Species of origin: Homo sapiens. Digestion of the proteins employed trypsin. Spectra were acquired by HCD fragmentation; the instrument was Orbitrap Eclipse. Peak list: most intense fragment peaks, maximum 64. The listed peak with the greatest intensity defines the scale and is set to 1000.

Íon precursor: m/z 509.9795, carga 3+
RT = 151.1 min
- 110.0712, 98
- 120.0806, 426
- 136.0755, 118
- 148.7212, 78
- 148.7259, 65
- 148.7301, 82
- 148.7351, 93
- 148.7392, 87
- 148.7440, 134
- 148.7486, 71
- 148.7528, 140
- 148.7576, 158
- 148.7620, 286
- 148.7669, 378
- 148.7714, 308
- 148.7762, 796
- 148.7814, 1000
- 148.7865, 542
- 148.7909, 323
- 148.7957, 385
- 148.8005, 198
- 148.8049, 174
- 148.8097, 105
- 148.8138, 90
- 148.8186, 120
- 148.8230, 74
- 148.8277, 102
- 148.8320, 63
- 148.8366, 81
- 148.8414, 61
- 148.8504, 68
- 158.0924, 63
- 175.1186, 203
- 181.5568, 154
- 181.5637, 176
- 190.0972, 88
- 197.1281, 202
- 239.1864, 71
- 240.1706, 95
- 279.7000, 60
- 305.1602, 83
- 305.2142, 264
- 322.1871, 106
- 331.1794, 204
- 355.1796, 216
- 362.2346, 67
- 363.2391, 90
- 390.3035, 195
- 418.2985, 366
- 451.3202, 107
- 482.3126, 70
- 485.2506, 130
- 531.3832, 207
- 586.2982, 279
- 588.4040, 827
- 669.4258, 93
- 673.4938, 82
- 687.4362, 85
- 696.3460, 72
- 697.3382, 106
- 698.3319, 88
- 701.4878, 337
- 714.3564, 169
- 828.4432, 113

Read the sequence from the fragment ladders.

The precursor has m/z 509.9795 and charge 3+, which gives a neutral mass of 1526.917 Da.

The y series goes from the C-terminus, and its starting value is water plus a proton (19.018):
y1 175.1186: +156.1008 = R
y2 322.1871: +147.0685 = F
y3 485.2506: +163.0635 = Y
y4 586.2982: +101.0476 = T
y5 714.3564: +128.0582 = Q
Going from the last y ion to the whole peptide (MH+): 813.57 = a gap, left open

b series from the N-terminal end, starting value H+ (1.007):
b1 418.2985: +417.2912 = L/I with the terminal +304.21
b2 531.3832: +113.0847 = L/I
b3 588.4040: +57.0208 = G
b4 701.4878: +113.0838 = L/I

Across the two ladders, b 701.4878 to the complement of y 714.3564: 113.09 = L/I

The peptide assignment is (tmtpro)-ILGLLQTYFR, for which the calculated mass is 1526.915 Da. Caveat: nothing in these steps tells L from I.

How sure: confident
Fragment ions: 175.1186 (y(1)+), 322.1871 (y(2)+), 485.2506 (y(3)+), 586.2982 (y(4)+), 714.3564 (y(5)+), 418.2985 (b(1)+), 531.3832 (b(2)+), 588.4040 (b(3)+), 701.4878 (b(4)+), 158.0924 (y(1)-NH3+), 305.1602 (y(2)-NH3+), 696.3460 (y(5)-H2O+), 390.3035 (a(1)+), 673.4938 (a(4)+), 120.0806 (imm F), 136.0755 (imm Y), 305.2142 (cleaved tag)